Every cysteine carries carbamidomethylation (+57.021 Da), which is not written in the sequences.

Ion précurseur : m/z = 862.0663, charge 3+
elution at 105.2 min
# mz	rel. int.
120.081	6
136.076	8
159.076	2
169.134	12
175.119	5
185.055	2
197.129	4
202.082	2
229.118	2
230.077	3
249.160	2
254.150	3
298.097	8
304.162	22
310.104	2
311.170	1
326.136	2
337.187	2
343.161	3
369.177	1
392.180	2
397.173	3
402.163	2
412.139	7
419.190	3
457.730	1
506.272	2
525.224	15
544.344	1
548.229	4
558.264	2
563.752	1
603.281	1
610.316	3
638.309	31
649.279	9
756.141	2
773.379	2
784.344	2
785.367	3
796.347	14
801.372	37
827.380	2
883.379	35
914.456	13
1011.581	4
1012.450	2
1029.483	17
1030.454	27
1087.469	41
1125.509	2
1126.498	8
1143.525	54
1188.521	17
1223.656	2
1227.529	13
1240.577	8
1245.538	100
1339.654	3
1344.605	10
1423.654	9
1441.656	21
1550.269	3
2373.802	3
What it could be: {"CHNLLYIDNPVGTGFSFTEDER": "99%"}
Chemical formula: C113H166N30O38S
Calculated monoisotopic mass: 2583.1700 Da
Mass error: +2.7 ppm
Bonds covered: 20 of 21
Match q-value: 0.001
Residues whose order the peaks leave open: C1-H2
Assigned peaks: immonium F = 120.081, immonium Y = 136.076, internal GT = 159.076, internal PV-CO = 169.134, y1 = 175.119, internal PV = 197.129, internal DN-CO = 202.082, internal ID = 229.118, internal DN = 230.077, internal PVG = 254.150, b2 = 298.097, y2 = 304.162, internal NPV = 311.170, internal IDN = 343.161, b6-H2O^2 = 392.180, y3-NH3 = 402.163, b3 = 412.139, y3 = 419.190, b7^2 = 457.730, b4 = 525.224, y4 = 548.229, b9-NH3^2 = 563.752, a5 = 610.316, b5 = 638.309, y5 = 649.279, a6 = 773.379, b6-NH3 = 784.344, y6 = 796.347, b6 = 801.372, y7 = 883.379, b7 = 914.456, b8-NH3 = 1012.450, b8 = 1029.483, y8 = 1030.454, y9 = 1087.469, b9-H2O = 1125.509, b9-NH3 = 1126.498, b9 = 1143.525, y10 = 1188.521, y11-H2O = 1227.529, b10 = 1240.577, y11 = 1245.538, b11 = 1339.654, y12 = 1344.605, y13-H2O = 1423.654, y13 = 1441.656

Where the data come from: Species: Apis mellifera. Proteo-transcriptomic and comparative genomic study of the origin of bee venom genes across hymenopteran genomes. This dataset holds a single shotgun proteomics run of crude honeybee venom used to validate transcriptome-predicted venom proteins. Recorded for this sample: material: crude venom. Digest: trypsin. These spectra were measured on Q Exactive HF-X.